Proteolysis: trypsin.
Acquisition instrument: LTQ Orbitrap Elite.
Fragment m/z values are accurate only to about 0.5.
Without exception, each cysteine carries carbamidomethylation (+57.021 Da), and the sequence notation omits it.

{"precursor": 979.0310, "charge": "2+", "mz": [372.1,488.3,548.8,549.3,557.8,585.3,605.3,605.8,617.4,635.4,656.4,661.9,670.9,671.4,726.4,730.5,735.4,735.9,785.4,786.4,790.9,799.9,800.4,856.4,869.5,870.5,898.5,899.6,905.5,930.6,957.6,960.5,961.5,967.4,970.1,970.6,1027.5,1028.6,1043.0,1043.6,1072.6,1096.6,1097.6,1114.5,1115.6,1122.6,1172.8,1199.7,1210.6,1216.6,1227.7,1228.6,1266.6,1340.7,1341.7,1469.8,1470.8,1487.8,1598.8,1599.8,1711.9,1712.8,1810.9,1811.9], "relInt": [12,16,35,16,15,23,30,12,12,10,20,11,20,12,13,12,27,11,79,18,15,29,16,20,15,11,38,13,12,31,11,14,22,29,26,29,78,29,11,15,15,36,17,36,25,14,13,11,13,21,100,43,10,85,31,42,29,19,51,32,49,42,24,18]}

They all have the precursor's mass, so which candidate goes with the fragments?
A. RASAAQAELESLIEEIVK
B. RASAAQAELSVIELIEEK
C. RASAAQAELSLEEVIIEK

The answer is A. How many b and y ions does each candidate match? 23 for A, 8 for B and 10 for C.

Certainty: almost certain
Assignments: 488.3 y4, 617.4 y5, 730.5 y6, 930.6 y8, 1172.8 y10, 585.3 b6, 656.4 b7, 785.4 b8, 898.5 b9, 1027.5 b10, 1114.5 b11, 557.8 b11^2, 1227.7 b12, 1340.7 b13, 670.9 b13^2, 1469.8 b14, 735.4 b14^2, 1598.8 b15, 799.9 b15^2, 1711.9 b16, 1810.9 b17, 1096.6 b11-H2O, 1210.6 b12-NH3, 856.4 b16^2 or y16-H2O^2, 970.1 p-H2O^2, 786.4 b8 13C, 899.6 b9 13C, 1028.6 b10 13C, 1115.6 b11 13C, 1228.6 b12 13C, 1341.7 b13 13C, 1470.8 b14 13C, 1599.8 b15 13C, 1712.8 b16 13C, 1811.9 b17 13C